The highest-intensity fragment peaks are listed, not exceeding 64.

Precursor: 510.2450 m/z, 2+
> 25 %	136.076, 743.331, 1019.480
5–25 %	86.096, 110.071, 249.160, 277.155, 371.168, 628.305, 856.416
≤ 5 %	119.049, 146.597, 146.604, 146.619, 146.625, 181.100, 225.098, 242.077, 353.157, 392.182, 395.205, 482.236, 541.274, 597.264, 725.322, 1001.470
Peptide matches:
* YLDSGIHSGA: almost certain, 99%
PTMs: none; Precursor mass error: +3.4 ppm; Share of listed intensity explained: 93%; Backbone bonds with an ion: 5 of 9; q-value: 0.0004; Order not fixed by the main ion series: G5-I6, H7-A10
Matched peaks: imm. L/I = 86.10, imm. H = 110.07, imm. Y = 136.08, int. HS = 225.10, a2 = 249.16, b2 = 277.16, y4-H2O = 353.16, y4 = 371.17, b3 = 392.18, int. SGIH = 395.21, y6 = 541.27, y7 = 628.31, y8-H2O = 725.32, y8 = 743.33, y9 = 856.42, p = 1019.48

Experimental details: Taxon: Homo sapiens. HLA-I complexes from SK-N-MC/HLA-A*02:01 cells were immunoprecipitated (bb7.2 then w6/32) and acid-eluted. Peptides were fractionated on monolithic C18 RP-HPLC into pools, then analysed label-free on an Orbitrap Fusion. Recorded for this sample: run type: fraction series; strain: SK-N-MC expressing HLA-A*02:01; material: cells; health: Ewing sarcoma; treatment: untreated; extract: HLA class I peptides (bb7.2 immunoprecipitation); fraction: 2. The peptides were not produced by a protease digestion step. What were the spectra measured on? Orbitrap Fusion.